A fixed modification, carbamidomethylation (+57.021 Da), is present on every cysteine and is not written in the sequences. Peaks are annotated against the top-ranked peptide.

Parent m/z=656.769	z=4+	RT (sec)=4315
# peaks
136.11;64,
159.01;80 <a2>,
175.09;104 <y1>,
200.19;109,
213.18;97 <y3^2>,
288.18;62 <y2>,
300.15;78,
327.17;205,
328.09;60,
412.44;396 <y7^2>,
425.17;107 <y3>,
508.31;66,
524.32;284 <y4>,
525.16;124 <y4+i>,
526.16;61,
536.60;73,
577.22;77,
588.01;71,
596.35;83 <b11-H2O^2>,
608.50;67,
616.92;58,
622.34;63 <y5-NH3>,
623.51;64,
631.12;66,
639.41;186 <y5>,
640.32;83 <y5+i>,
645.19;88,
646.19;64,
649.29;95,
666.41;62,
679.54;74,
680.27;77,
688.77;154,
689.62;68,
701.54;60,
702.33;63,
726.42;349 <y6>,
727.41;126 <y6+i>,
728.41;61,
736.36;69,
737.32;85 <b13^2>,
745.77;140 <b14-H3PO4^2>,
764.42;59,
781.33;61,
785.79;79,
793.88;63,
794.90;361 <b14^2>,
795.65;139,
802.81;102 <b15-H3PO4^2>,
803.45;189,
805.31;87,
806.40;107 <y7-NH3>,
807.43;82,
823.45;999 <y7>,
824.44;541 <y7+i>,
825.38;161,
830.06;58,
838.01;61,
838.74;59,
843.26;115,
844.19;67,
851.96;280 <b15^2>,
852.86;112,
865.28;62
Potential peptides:
- DADSHSDNDHDS[Phospho]PDNVPSDVHLR: 55%
- DADSHS[Phospho]DNDHDSPDNVPSDVHLR: 30%
- DADS[Phospho]HSDNDHDSPDNVPSDVHLR: 10%
Too few site-determining ions to place the modification firmly.
Protein match: PAB1-binding protein 2 (PBP2, P38151)
Position in protein: 48-70
Precursor neutral mass: 2623.047 Da

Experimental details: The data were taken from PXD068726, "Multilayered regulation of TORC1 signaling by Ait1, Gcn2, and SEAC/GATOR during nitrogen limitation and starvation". The sample is from Saccharomyces cerevisiae. Proteins were digested with trypsin. What were the spectra measured on? Orbitrap Fusion Lumos. Fragment m/z values are accurate only to about 0.5.